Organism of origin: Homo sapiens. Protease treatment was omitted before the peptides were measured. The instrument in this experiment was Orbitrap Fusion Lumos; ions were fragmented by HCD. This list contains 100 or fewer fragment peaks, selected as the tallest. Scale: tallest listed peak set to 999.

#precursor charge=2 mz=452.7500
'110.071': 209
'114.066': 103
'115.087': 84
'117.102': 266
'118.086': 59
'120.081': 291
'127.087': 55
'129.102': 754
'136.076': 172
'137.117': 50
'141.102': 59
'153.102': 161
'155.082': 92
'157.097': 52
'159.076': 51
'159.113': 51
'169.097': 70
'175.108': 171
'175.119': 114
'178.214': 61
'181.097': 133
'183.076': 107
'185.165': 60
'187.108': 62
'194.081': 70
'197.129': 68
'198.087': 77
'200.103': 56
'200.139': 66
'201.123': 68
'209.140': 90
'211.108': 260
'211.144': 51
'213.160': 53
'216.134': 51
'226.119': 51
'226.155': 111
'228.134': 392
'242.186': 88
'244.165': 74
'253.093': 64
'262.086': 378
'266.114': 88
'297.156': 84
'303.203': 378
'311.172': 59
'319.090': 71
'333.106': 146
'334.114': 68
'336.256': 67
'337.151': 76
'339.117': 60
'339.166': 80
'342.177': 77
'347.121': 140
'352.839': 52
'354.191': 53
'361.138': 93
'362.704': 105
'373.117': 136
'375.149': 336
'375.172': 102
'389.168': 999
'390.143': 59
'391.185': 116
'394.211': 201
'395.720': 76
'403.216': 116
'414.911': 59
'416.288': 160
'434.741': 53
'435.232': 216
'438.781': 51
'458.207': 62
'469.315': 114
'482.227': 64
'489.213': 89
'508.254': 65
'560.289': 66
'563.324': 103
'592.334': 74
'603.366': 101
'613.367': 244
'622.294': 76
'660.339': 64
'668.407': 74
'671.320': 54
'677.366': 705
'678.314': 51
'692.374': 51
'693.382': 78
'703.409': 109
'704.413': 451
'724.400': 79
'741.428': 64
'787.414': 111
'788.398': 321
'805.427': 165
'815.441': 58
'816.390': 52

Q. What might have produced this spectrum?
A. VQNM[+15.9949]IKGV
Match probability: 99%

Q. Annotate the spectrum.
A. 118.086 = y1 +V; 175.108 = y2 +G; 303.203 = y3 +K; 416.288 = y4 +I; 563.324 = y5 +M[+15.9949]; 677.366 = y6 +N; 805.427 = y7 +Q; 403.216 = y7^2+; 228.134 = b2 +VQ; 342.177 = b3 +N; 489.213 = b4 +M[+15.9949]; 787.414 = b7 +IKG; 394.211 = b7^2+; 157.097 = y2-18; 613.367 = y6-64; 660.339 = y6-17; 741.428 = y7-64; 788.398 = y7-17; 211.108 = b2-17; 200.139 = a2; 375.172 = internal-NM[+15.9949]I; 390.143 = internal-QNM[+15.9949]